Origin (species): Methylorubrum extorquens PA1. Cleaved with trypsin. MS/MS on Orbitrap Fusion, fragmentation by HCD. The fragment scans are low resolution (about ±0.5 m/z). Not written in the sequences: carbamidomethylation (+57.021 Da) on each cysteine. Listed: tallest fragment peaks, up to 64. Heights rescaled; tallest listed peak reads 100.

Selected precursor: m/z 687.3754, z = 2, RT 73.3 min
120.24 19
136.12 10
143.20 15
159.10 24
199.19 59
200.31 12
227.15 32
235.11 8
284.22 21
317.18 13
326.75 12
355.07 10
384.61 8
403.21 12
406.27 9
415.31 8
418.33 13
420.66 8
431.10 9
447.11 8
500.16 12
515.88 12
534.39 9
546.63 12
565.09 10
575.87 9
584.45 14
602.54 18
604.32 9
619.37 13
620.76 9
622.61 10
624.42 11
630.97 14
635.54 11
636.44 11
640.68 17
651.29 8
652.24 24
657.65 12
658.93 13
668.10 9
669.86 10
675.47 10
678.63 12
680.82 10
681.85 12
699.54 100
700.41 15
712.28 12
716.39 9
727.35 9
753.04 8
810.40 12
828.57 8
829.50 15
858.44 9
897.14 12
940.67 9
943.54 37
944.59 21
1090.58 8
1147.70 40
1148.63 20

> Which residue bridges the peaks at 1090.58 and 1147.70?
A residue mass of 57.02, that of glycine (G), matches the observed gap of 57.12.

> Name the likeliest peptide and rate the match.
LLGFDEPAITAAR
Confidence in the match: high, 99%
Runners-up: -

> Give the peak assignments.
y3 317.18; y4 418.33; y6 602.54; y7 699.54; y8 828.57; y9 943.54; y10 1090.58; y11 1147.70; y12(2+) 630.97; b2 227.15; b3 284.22; b6 675.47; y6-H2O 584.45; a2 199.19; prec-H2O(2+) 678.63; imm. F 120.24; y7+i 700.41; y9+i 944.59; y11+i 1148.63

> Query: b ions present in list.
b2, b3 and b6.

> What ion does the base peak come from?
At m/z 699.54: y7, corresponding to the last 7 residues (PAITAAR), charge 1+.